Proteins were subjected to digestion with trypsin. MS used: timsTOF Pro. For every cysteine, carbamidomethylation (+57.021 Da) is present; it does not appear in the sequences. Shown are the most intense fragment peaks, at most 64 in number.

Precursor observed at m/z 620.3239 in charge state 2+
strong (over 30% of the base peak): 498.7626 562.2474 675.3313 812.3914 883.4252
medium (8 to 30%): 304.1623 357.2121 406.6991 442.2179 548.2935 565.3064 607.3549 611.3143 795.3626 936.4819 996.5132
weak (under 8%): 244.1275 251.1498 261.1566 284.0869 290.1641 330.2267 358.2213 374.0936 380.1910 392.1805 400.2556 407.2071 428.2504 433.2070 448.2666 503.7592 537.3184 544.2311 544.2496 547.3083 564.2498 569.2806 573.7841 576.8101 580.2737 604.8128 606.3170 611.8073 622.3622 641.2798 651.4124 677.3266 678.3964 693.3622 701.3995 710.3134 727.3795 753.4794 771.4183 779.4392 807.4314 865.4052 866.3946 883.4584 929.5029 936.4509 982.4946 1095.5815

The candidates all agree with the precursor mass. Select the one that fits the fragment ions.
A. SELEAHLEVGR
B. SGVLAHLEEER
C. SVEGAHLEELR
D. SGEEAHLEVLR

Option B, SGVLAHLEEER. Ion matches (b and y): 1 for A, 20 for B, 1 for C and 3 for D.

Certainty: almost certain
Fragment annotation: 244.1275 b3, 251.1498 HL internal, 304.1623 y2, 357.2121 b4, 380.1910 HLE internal, 400.2556 a5, 406.6991 y6++, 428.2504 b5, 433.2070 y3, 442.2179 y7++, 498.7626 y8++, 537.3184 a6, 544.2311 y4-H2O, 548.2935 y9++, 562.2474 y4, 565.3064 b6, 576.8101 y10++, 611.3143 prec-H2O++, 611.8073 prec-NH3++, 675.3313 y5, 678.3964 b7, 779.4392 a8, 795.3626 y6-NH3, 807.4314 b8, 812.3914 y6, 866.3946 y7-NH3, 883.4252 y7, 936.4819 b9, 996.5132 y8, 1095.5815 y9